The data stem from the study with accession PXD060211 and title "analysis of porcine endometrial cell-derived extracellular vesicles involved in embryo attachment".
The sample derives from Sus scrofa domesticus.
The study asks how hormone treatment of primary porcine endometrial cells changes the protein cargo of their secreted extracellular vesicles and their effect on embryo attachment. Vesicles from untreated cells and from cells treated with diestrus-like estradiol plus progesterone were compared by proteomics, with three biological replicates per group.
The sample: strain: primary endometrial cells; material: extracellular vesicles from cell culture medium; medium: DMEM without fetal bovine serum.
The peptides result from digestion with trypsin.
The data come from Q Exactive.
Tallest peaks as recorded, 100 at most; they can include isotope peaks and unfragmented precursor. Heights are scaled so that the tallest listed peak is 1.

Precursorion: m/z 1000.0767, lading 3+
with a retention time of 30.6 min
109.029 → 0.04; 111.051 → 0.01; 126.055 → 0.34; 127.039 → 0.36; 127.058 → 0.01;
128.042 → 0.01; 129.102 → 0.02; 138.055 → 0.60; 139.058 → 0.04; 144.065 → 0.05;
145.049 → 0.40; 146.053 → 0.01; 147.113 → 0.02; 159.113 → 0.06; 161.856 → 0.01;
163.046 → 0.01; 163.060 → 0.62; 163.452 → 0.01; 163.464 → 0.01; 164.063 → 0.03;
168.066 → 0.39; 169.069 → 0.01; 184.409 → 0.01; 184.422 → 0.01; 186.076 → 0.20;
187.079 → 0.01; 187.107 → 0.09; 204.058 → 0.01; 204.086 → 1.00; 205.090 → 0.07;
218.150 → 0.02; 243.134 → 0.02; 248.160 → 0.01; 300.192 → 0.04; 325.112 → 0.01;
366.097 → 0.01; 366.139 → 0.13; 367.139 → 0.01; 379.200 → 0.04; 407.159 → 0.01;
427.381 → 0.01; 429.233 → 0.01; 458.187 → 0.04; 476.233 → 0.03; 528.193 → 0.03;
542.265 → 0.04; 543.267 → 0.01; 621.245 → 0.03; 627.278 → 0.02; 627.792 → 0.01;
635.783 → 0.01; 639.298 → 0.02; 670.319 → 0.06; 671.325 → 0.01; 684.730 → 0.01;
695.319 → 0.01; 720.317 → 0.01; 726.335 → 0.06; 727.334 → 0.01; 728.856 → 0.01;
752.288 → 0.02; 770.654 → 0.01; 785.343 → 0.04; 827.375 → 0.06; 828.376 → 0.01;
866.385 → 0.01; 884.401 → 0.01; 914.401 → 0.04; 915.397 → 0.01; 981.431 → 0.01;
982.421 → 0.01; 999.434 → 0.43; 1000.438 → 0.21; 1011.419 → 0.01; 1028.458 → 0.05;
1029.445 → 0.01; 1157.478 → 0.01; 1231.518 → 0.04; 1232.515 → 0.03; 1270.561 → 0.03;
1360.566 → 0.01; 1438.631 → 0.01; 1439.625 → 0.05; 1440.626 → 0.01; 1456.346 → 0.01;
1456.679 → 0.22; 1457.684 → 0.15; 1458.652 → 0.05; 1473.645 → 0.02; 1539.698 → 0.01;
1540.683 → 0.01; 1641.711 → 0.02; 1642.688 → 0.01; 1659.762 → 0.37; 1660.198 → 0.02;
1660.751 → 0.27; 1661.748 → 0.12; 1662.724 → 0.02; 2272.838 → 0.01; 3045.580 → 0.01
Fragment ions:
  147.113 y1
  218.150 y2
  476.233 y4
  639.298 y5
  726.335 y6
  827.375 y7
  914.401 y8
  1028.458 y9
  1157.478 y10
  1270.561 y11
  635.783 y11++
  187.107 b2
  300.192 b3
  429.233 b4
  129.102 y1-H2O
  1011.419 y9-NH3
  627.278 y11-NH3++
  159.113 a2
  138.055 HexNAc fragment
  144.065 HexNAc fragment
  168.066 HexNAc-2H2O
  186.076 HexNAc-H2O
  204.086 HexNAc
  366.139 HexHexNAc
  528.193 Hex2HexNAc
  1456.679 Y0
  1659.762 Y1
  243.134 int(LE)
  139.058 HexNAc fragment M+1
  169.069 HexNAc-2H2O M+1
  187.079 HexNAc-H2O M+1
  205.090 HexNAc M+1
  367.139 HexHexNAc M+1
  727.334 y6 M+1
  828.376 y7 M+1
  915.397 y8 M+1
  1457.684 Y0 M+1
  1660.751 Y1 M+1
  1661.748 Y1 M+2
Putative peptide: SVLEN[+1540.5285]STSYEEAK via the M+1 peak (confidence 90%)
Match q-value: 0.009 | Order not shown by the fragments: S1-V2